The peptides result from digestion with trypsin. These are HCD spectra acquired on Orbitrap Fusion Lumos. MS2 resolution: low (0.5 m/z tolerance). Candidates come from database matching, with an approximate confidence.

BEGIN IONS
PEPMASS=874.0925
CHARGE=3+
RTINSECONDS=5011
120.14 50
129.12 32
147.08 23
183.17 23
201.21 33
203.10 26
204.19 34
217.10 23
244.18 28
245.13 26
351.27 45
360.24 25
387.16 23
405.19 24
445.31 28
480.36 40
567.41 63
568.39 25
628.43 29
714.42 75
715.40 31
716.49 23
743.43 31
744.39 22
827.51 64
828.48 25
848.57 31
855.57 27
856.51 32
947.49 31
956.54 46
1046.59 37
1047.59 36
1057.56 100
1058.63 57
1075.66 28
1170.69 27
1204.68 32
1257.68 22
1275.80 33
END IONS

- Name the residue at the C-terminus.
  K (lysine).

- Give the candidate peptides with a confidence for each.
  1. LSISNLDFGVSDSDITELFSEFGK [99%]

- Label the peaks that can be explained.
  120.14 (F immonium), 129.12 (y1-H2O), 147.08 (y1), 183.17 (b2-H2O), 201.21 (b2), 204.19 (y2), 351.27 (y3), 480.36 (y4), 567.41 (y5), 568.39 (y5 isotope), 628.43 (b6), 714.42 (y6), 715.40 (y6 isotope), 743.43 (b7), 827.51 (y7), 828.48 (y7 isotope), 947.49 (b9), 956.54 (y8), 1046.59 (b10), 1057.56 (y9), 1058.63 (y9 isotope), 1170.69 (y10)

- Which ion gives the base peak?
  m/z 1057.56: y9, the last 9 residues (TELFSEFGK), charge 1+.

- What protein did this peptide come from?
  RRM domain-containing protein (A0A913XAA8), residues 96 to 119.

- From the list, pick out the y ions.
  y1, y2, y3, y4, y5, y6, y7, y8, y9 and y10.